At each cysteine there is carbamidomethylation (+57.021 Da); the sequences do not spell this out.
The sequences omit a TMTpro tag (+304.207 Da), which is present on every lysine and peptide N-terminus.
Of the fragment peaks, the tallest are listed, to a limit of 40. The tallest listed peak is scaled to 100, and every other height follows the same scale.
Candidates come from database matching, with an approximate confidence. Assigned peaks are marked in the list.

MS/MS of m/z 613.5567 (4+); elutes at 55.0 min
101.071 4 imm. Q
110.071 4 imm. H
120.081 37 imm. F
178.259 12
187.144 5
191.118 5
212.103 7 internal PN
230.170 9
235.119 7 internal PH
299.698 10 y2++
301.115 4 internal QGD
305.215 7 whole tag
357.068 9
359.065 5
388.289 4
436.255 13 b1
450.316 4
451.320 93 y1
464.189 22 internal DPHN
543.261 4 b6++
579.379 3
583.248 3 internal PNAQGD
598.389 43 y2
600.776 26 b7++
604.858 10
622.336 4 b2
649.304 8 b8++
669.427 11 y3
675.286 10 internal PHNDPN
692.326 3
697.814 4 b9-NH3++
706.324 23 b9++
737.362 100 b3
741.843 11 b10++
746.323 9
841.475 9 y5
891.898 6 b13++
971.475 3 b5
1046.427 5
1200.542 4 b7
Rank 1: MWDPHNDPNAQGDAFK [0.99]
Modifications: only the fixed ones
Calculated mass: 2450.1934 Da
Error: +1.7 ppm
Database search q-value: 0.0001
Taxon: Mus musculus
Observed mass: 2450.198 Da
Stretches of unproven order: P4-H5, G12-D13

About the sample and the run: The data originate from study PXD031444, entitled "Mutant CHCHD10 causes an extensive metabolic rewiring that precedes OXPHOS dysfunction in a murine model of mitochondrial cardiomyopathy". Sample source (organism): Mus musculus. Experimental condition: material: heart. Proteolytic enzyme: trypsin. Setup: Orbitrap Fusion Lumos, HCD.